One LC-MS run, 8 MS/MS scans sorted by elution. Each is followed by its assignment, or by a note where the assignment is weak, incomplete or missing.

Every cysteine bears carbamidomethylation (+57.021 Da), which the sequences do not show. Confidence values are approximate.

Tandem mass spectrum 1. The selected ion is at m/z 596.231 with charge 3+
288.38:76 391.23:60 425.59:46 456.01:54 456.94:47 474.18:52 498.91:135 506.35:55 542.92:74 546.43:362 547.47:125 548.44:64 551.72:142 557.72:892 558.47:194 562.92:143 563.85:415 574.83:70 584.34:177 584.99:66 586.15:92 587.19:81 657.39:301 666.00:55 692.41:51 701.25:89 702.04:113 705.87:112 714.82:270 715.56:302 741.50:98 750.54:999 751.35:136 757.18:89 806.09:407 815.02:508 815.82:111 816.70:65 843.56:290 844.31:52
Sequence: TGEADLSHTSS[Phospho]DDESR
Confidence: tentative, 40%
Also possible: TGEADLSHTS[Phospho]SDDESR [doubtful, 25%]; TGEADLSHTSSDDES[Phospho]R [doubtful, 15%]; TGEADLS[Phospho]HTSSDDESR [doubtful, 10%]
Fragment assignments, assuming the first:
288.38 76 none
391.23 60 y3
425.59 46 none
456.01 54 none
456.94 47 none
474.18 52 b5
498.91 135 none
506.35 55 y4
542.92 74 none
546.43 362 none
547.47 125 none
548.44 64 none
551.72 142 y10-H3PO4++
557.72 892 none
558.47 194 none
562.92 143 y15+++
563.85 415 p-H3PO4+++
574.83 70 b11-H2O++
584.34 177 none
584.99 66 none
586.15 92 none
587.19 81 none
657.39 301 y11++
666.00 55 y12-H3PO4++
692.41 51 none
701.25 89 y13-H3PO4++
702.04 113 none
705.87 112 y12-H2O++
714.82 270 none
715.56 302 none
741.50 98 y13-H2O++
750.54 999 y13++
751.35 136 none
757.18 89 none
806.09 407 none
815.02 508 y14++
815.82 111 none
816.70 65 none
843.56 290 y15++
844.31 52 none

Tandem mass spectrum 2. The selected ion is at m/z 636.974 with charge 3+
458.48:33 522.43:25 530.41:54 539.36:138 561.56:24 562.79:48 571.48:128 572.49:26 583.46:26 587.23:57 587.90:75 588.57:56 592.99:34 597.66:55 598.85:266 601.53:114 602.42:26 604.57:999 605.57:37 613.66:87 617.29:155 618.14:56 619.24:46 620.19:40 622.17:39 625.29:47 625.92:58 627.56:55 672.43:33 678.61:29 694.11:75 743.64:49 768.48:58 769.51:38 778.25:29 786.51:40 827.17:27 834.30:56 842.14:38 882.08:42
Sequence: KQS[Phospho]VSGTPEENAASAKPK
Confidence: leaning, 65%
Also possible: KQSVSGT[Phospho]PEENAASAKPK [doubtful, 20%]; KQSVS[Phospho]GTPEENAASAKPK [doubtful, 15%]
Fragment assignments, assuming the first:
458.48 33 none
522.43 25 none
530.41 54 y5
539.36 138 none
561.56 24 none
562.79 48 none
571.48 128 y11++
572.49 26 none
583.46 26 none
587.23 57 none
587.90 75 none
588.57 56 none
592.99 34 none
597.66 55 none
598.85 266 none
601.53 114 y6
602.42 26 y6 M+1
604.57 999 p-H3PO4+++
605.57 37 none
613.66 87 none
617.29 155 none
618.14 56 none
619.24 46 none
620.19 40 none
622.17 39 none
625.29 47 none
625.92 58 none
627.56 55 none
672.43 33 y7
678.61 29 none
694.11 75 none
743.64 49 none
768.48 58 none
769.51 38 none
778.25 29 none
786.51 40 y8
827.17 27 none
834.30 56 none
842.14 38 none
882.08 42 none

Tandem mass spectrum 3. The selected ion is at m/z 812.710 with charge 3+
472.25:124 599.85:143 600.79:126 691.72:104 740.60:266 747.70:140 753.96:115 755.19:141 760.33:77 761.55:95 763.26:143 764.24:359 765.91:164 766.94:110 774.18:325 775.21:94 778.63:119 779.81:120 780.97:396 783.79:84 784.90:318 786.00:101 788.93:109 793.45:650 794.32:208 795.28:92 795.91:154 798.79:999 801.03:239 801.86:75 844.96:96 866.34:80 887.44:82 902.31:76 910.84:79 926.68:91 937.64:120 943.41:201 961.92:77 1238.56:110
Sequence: AAPTTSSSSS[Phospho]PPSPASPTSLNQGAR
Confidence: tentative, 40%
Also possible: AAPTTSSSS[Phospho]SPPSPASPTSLNQGAR [doubtful, 25%]; AAPTTSSS[Phospho]SSPPSPASPTSLNQGAR [doubtful, 10%]
Fragment assignments, assuming the first:
472.25 124 y9++
599.85 143 y12++
600.79 126 none
691.72 104 y14++
740.60 266 y15++
747.70 140 b16++
753.96 115 none
755.19 141 none
760.33 77 none
761.55 95 none
763.26 143 none
764.24 359 none
765.91 164 none
766.94 110 none
774.18 325 none
775.21 94 none
778.63 119 none
779.81 120 none
780.97 396 none
783.79 84 none
784.90 318 none
786.00 101 none
788.93 109 none
793.45 650 none
794.32 208 none
795.28 92 none
795.91 154 b17++
798.79 999 none
801.03 239 none
801.86 75 none
844.96 96 none
866.34 80 none
887.44 82 none
902.31 76 none
910.84 79 y18++
926.68 91 none
937.64 120 b20-H2O++
943.41 201 y9
961.92 77 none
1238.56 110 b13

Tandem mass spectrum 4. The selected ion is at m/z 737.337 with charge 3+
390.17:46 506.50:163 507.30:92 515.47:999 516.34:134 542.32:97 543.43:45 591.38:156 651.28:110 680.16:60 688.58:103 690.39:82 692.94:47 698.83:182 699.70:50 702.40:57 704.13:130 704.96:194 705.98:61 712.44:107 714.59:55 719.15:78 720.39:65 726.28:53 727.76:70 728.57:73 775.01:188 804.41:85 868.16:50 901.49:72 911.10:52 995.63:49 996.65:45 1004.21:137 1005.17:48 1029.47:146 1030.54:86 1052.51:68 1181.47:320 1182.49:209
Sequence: AFSES[Phospho]HISLEPQNTQAWGK
Confidence: tentative, 45%
Also possible: AFSESHIS[Phospho]LEPQNTQAWGK [tentative, 40%]
Fragment assignments, assuming the first:
390.17 46 y3
506.50 163 y9-H2O++
507.30 92 none
515.47 999 y9++
516.34 134 none
542.32 97 b10-H3PO4++
543.43 45 none
591.38 156 b10++
651.28 110 none
680.16 60 none
688.58 103 none
690.39 82 y6
692.94 47 none
698.83 182 none
699.70 50 none
702.40 57 none
704.13 130 b12++
704.96 194 p-H3PO4+++
705.98 61 none
712.44 107 none
714.59 55 none
719.15 78 none
720.39 65 none
726.28 53 none
727.76 70 none
728.57 73 none
775.01 188 none
804.41 85 y7
868.16 50 none
901.49 72 none
911.10 52 b16++
995.63 49 none
996.65 45 none
1004.21 137 b17++
1005.17 48 none
1029.47 146 y9
1030.54 86 y9 M+1
1052.51 68 b9
1181.47 320 b10
1182.49 209 b10 M+1

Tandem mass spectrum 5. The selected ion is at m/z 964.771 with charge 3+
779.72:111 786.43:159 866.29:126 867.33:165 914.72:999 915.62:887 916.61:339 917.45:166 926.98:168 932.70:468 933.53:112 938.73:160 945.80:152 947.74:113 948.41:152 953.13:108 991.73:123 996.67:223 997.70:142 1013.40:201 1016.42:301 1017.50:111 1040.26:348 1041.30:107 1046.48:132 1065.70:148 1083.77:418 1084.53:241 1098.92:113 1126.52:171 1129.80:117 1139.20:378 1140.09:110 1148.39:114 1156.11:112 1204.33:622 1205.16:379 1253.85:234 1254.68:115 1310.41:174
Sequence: LCLVLQSSYPSSPSAASQSY[Phospho]ECLHK
Confidence: tentative, 50%
Also possible: LCLVLQSSYPSS[Phospho]PSAASQSYECLHK [doubtful, 15%]; LCLVLQSSYPSSPSAASQS[Phospho]YECLHK [doubtful, 10%]; LCLVLQSSYPSSPSAAS[Phospho]QSYECLHK [doubtful, 5%]
Fragment assignments, assuming the first:
779.72 111 y13++
786.43 159 none
866.29 126 y15++ or b17-H2O++
867.33 165 none
914.72 999 y16++
915.62 887 none
916.61 339 none
917.45 166 none
926.98 168 none
932.70 468 none
933.53 112 none
938.73 160 none
945.80 152 none
947.74 113 none
948.41 152 none
953.13 108 none
991.73 123 none
996.67 223 y17++
997.70 142 none
1013.40 201 none
1016.42 301 y7
1017.50 111 y7 M+1
1040.26 348 y18++
1041.30 107 none
1046.48 132 b9-H2O
1065.70 148 none
1083.77 418 y19++
1084.53 241 none
1098.92 113 none
1126.52 171 y8-H2O
1129.80 117 none
1139.20 378 none
1140.09 110 none
1148.39 114 none
1156.11 112 none
1204.33 622 y21++
1205.16 379 none
1253.85 234 y22++
1254.68 115 none
1310.41 174 y23++

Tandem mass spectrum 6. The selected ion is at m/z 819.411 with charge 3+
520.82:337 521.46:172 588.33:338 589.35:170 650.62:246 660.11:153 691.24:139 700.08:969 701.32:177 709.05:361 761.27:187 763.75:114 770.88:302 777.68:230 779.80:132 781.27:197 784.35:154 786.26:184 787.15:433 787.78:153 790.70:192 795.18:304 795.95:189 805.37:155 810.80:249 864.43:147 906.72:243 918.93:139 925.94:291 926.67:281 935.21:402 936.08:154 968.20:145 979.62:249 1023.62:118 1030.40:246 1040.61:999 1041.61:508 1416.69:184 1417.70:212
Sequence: KTPATPS[Phospho]PEGVTAVPLEIPPCSK
Confidence: tentative, 50%
Also possible: KTPAT[Phospho]PSPEGVTAVPLEIPPCSK [doubtful, 15%]; KT[Phospho]PATPSPEGVTAVPLEIPPCSK [doubtful, 15%]; KTPATPSPEGVT[Phospho]AVPLEIPPCSK [doubtful, 5%]
Fragment assignments, assuming the first:
520.82 337 y9++
521.46 172 none
588.33 338 y5
589.35 170 y5 M+1
650.62 246 b13-H2O++
660.11 153 b14-H3PO4++
691.24 139 none
700.08 969 b14-H2O++
701.32 177 none
709.05 361 b14++
761.27 187 none
763.75 114 none
770.88 302 none
777.68 230 none
779.80 132 none
781.27 197 none
784.35 154 none
786.26 184 none
787.15 433 p-H3PO4+++
787.78 153 none
790.70 192 none
795.18 304 none
795.95 189 none
805.37 155 none
810.80 249 none
864.43 147 none
906.72 243 none
918.93 139 none
925.94 291 none
926.67 281 none
935.21 402 b18++
936.08 154 none
968.20 145 none
979.62 249 y18++
1023.62 118 none
1030.40 246 y19++
1040.61 999 y9
1041.61 508 y9 M+1
1416.69 184 b14
1417.70 212 none

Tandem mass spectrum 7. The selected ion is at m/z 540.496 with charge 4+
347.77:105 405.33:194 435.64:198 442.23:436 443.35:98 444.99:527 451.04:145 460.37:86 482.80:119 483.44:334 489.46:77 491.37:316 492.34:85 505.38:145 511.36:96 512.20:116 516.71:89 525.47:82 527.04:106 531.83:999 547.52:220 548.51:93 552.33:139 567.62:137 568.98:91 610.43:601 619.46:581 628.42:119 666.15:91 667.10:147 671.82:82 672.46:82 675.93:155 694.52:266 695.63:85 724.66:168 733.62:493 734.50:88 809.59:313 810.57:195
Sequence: RTS[Phospho]DSHEDAGTLDFSSLLK
Confidence: tentative, 40%
Also possible: RTSDS[Phospho]HEDAGTLDFSSLLK [doubtful, 35%]; RT[Phospho]SDSHEDAGTLDFSSLLK [doubtful, 15%]; RTSDSHEDAGT[Phospho]LDFSSLLK [doubtful, 10%]
Fragment assignments, assuming the first:
347.77 105 none
405.33 194 none
435.64 198 none
442.23 436 b4-H3PO4
443.35 98 b4-H3PO4 M+1
444.99 527 none
451.04 145 none
460.37 86 y4
482.80 119 none
483.44 334 none
489.46 77 b13+++
491.37 316 b9-H3PO4++
492.34 85 none
505.38 145 none
511.36 96 none
512.20 116 none
516.71 89 none
525.47 82 none
527.04 106 none
531.83 999 none
547.52 220 y5
548.51 93 y5 M+1
552.33 139 none
567.62 137 b15+++ or y11-H2O++
568.98 91 b10++
610.43 601 b11-H2O++ or b5-NH3
619.46 581 b11++
628.42 119 none
666.15 91 none
667.10 147 none
671.82 82 none
672.46 82 none
675.93 155 b12++
694.52 266 y6
695.63 85 y6 M+1
724.66 168 none
733.62 493 b13++
734.50 88 none
809.59 313 y7
810.57 195 none

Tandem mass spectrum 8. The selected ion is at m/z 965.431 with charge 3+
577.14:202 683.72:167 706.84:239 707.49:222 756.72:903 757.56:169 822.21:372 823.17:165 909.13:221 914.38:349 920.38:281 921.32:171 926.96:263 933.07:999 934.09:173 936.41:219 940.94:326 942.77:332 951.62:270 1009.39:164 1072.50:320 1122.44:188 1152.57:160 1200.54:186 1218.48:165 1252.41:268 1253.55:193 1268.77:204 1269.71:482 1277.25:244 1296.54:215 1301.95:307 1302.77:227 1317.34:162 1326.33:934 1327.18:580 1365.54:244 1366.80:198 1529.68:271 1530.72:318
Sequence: [Gln->pyro-Glu]-QASQFHQYVQETVIDS[Phospho]PEEEELPK
Confidence: fairly confident, 90%
Fragment assignments:
577.14 202 none
683.72 167 y12-H3PO4++ or y11++
706.84 239 b12-H2O++
707.49 222 none
756.72 903 none
757.56 169 none
822.21 372 b14++
823.17 165 none
909.13 221 none
914.38 349 b16-H3PO4++
920.38 281 none
921.32 171 none
926.96 263 none
933.07 999 p-H3PO4+++
934.09 173 none
936.41 219 none
940.94 326 none
942.77 332 none
951.62 270 none
1009.39 164 none
1072.50 320 b9
1122.44 188 none
1152.57 160 none
1200.54 186 b10
1218.48 165 none
1252.41 268 y10
1253.55 193 y10 M+1
1268.77 204 none
1269.71 482 b21++
1277.25 244 b22-H3PO4++
1296.54 215 none
1301.95 307 none
1302.77 227 none
1317.34 162 none
1326.33 934 b22++
1327.18 580 none
1365.54 244 y11
1366.80 198 none
1529.68 271 b13
1530.72 318 b13 M+1

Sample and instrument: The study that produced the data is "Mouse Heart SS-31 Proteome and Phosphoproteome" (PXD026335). Derived from Mus musculus. Recorded for this sample: material: heart; extract: phosphopeptide enrichment (Fe-IMAC); method: LTQ Orbitrap Velos, CID ion trap MS/MS. Enzymatic digestion was performed using trypsin. Precursors were fragmented using CID. Expect fragment mass errors of up to 0.5 m/z.